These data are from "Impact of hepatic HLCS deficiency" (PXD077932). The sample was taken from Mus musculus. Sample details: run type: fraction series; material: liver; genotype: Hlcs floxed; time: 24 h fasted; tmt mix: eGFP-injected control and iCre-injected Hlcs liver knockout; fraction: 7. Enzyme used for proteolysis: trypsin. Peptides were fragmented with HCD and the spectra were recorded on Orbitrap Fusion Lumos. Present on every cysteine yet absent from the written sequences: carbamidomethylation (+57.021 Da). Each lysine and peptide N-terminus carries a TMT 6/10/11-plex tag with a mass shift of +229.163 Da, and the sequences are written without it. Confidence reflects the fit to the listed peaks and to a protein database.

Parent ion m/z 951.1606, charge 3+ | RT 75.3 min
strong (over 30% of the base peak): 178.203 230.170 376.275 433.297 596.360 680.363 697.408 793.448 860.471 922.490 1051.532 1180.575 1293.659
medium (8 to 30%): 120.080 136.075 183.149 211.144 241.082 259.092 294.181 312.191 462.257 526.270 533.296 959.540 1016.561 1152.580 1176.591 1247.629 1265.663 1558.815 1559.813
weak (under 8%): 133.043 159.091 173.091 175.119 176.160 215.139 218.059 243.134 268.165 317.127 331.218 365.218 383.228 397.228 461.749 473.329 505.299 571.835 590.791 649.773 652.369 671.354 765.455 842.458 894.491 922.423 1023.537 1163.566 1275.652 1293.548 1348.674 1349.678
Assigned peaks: 376.275 [y1] | 433.297 [y2] | 596.360 [y3] | 697.408 [y4] | 860.471 [y5] | 959.540 [y6] | 1016.561 [y7] | 1176.591 [y8] | 1247.629 [y9] | 1348.674 [y10] | 1558.815 [y12] | 331.218 [b1] | 462.257 [b2] | 533.296 [b3] | 680.363 [b4] | 793.448 [b5] | 922.490 [b6] | 1051.532 [b7] | 1180.575 [b8] | 1293.659 [b9] | 842.458 [y5-H2O] | 1275.652 [b9-H2O] | 505.299 [a3] | 652.369 [a4] | 765.455 [a5] | 894.491 [a6] | 1023.537 [a7] | 1152.580 [a8] | 1265.663 [a9] | 173.091 [internal TA] | 183.149 [internal LP-CO] | 211.144 [internal LP] | 215.139 [internal IT] | 218.059 [internal CG] | 241.082 [internal EE-H2O] | 243.134 [internal LE] | 259.092 [internal EE] | 294.181 [internal PIT-H2O] | 312.191 [internal PIT] | 317.127 [internal CGV] | 383.228 [internal PITA] | 120.080 [imm F] | 133.043 [imm C(cam)] | 136.075 [imm Y] | 230.170 [intact tag] | 1349.678 [y10 isotope] | 1559.813 [y12 isotope]
Top hit: TMAFLEEELPITACGVYTYGK (confidence 0.99)
Modified residues: only the fixed ones; Elemental formula: C124[13C]8H205N25[15N]2O38S2; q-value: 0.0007; Protein: Pregnancy zone protein (Pzp, Q61838); Residues: 236-256; Taxon: Mus musculus; Observed mass: 2850.460 Da